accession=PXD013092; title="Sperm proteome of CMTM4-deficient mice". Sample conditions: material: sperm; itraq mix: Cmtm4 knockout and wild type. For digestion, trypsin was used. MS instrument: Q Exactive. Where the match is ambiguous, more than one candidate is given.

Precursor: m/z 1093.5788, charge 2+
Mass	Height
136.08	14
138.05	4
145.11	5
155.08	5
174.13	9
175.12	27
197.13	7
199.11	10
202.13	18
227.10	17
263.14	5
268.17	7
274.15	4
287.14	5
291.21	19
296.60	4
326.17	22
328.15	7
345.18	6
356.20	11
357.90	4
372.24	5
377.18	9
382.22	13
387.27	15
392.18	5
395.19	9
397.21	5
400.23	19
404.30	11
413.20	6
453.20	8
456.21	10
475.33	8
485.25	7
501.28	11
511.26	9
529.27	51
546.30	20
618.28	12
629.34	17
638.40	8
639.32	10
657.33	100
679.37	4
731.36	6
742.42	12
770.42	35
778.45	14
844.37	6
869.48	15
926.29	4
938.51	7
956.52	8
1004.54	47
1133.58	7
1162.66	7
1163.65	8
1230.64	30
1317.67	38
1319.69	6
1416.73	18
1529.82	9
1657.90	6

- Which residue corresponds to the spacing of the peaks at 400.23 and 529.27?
  Observed difference: 129.04. Matching residue: glutamate (E). Residue mass: 129.04.

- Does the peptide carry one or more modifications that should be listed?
  Yes, an iTRAQ 4-plex tag on the N-terminus.

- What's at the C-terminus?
  R (arginine).

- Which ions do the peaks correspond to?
  m/z 175.12: y1 +R
m/z 387.27: y3 +IV
m/z 679.37: y5 +YE
m/z 778.45: y6 +V
m/z 1004.54: y8 +PE
m/z 1133.58: y9 +E
m/z 1230.64: y10 +P
m/z 1317.67: y11 +S
m/z 1416.73: y12 +V
m/z 1529.82: y13 +L
m/z 202.13: b1 +[+144.1021]-G
m/z 400.23: b3 +PT
m/z 529.27: b4 +E
m/z 657.33: b5 +Q
m/z 770.42: b6 +L
m/z 869.48: b7 +V
m/z 956.52: b8 +S
m/z 382.22: b3-H2O
m/z 511.26: b4-H2O
m/z 639.32: b5-H2O
m/z 938.51: b8-H2O
m/z 174.13: a1
m/z 372.24: a3
m/z 501.28: a4
m/z 629.34: a5
m/z 742.42: a6
m/z 199.11: int. PT
m/z 227.10: int. PE
m/z 263.14: int. VY
m/z 326.17: int. PEV
m/z 328.15: int. PTE
m/z 392.18: int. EVY
m/z 413.20: int. VSPE
m/z 453.20: int. PEPE
m/z 456.21: int. PTEQ
m/z 618.28: int. PEVYE
m/z 731.36: int. PEVYEI
m/z 136.08: immonium Y
m/z 145.11: cleaved tag

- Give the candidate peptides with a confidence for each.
  [+144.1021]-GPTEQLVSPEPEVYEIVR, firm, 99%